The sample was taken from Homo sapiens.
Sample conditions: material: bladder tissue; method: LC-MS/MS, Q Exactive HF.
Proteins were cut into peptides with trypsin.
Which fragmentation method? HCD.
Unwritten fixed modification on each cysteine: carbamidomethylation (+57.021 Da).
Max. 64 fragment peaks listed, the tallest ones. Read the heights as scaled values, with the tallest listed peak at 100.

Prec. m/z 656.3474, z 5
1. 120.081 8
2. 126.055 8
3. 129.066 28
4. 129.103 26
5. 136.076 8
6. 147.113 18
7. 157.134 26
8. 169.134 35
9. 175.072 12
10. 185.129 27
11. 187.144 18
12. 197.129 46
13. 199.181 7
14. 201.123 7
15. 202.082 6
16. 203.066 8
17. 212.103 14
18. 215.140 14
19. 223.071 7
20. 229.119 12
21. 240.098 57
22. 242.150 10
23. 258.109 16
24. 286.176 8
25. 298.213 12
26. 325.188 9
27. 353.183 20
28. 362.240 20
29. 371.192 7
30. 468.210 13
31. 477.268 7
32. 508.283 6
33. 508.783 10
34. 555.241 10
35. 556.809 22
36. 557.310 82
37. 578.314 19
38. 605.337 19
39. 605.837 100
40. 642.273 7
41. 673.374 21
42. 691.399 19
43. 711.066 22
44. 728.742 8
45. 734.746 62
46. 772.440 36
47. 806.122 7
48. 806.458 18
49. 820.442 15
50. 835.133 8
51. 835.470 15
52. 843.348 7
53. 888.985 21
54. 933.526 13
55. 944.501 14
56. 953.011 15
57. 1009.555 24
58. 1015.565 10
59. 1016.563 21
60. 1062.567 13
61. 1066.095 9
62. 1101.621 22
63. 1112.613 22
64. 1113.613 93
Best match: EQLDSSNSTIAILQTEKDKLELEITDSKK at M+1, probability 0.90
Modified residues: none | Elemental formula: C139H238N36O54 | Calculated mass: 3275.6984 Da | Intensity explained: 60% | Bonds covered: 18 of 28 | Protein: General vesicular transport factor p115 (USO1, O60763) | Residues: 876-904 | Measured neutral mass: 3276.701 Da (M+1 peak) | Order not shown by the fragments: E1-Q2, D4-N7, T15-L20, S27-K28
Explained peaks:
1. 120.081 8 <unassigned>
2. 126.055 8 <unassigned>
3. 129.066 28 <unassigned>
4. 129.103 26 <y1-H2O>
5. 136.076 8 <unassigned>
6. 147.113 18 <y1>
7. 157.134 26 <int IA-CO>
8. 169.134 35 <unassigned>
9. 175.072 12 <int SS>
10. 185.129 27 <int IA>
11. 187.144 18 <int TI-CO>
12. 197.129 46 <int TI-H2O>
13. 199.181 7 <unassigned>
14. 201.123 7 <int LD-CO>
15. 202.082 6 <int SN>
16. 203.066 8 <int DS>
17. 212.103 14 <unassigned>
18. 215.140 14 <int TI>
19. 223.071 7 <unassigned>
20. 229.119 12 <int LD>
21. 240.098 57 <b2-H2O>
22. 242.150 10 <int QL>
23. 258.109 16 <b2>
24. 286.176 8 <int TIA>
25. 298.213 12 <int IAI>
26. 325.188 9 <unassigned>
27. 353.183 20 <b3-H2O>
28. 362.240 20 <y3>
29. 371.192 7 <b3>
30. 468.210 13 <b4-H2O>
31. 477.268 7 <y4>
32. 508.283 6 <unassigned>
33. 508.783 10 <unassigned>
34. 555.241 10 <b5-H2O>
35. 556.809 22 <unassigned>
36. 557.310 82 <unassigned>
37. 578.314 19 <y5>
38. 605.337 19 <unassigned>
39. 605.837 100 <unassigned>
40. 642.273 7 <b6-H2O>
41. 673.374 21 <y17(3+)>
42. 691.399 19 <y6>
43. 711.066 22 <y18(3+)>
44. 728.742 8 <unassigned>
45. 734.746 62 <y19(3+)>
46. 772.440 36 <y20(3+)>
47. 806.122 7 <y21(3+)>
48. 806.458 18 <y21(3+) iso1>
49. 820.442 15 <y7>
50. 835.133 8 <y22(3+)>
51. 835.470 15 <y22(3+) iso1>
52. 843.348 7 <b8-H2O>
53. 888.985 21 <y15(2+)>
54. 933.526 13 <y8>
55. 944.501 14 <y16-NH3(2+)>
56. 953.011 15 <y16(2+)>
57. 1009.555 24 <y17(2+)>
58. 1015.565 10 <unassigned>
59. 1016.563 21 <unassigned>
60. 1062.567 13 <y9>
61. 1066.095 9 <y18(2+)>
62. 1101.621 22 <y19(2+)>
63. 1112.613 22 <unassigned>
64. 1113.613 93 <unassigned>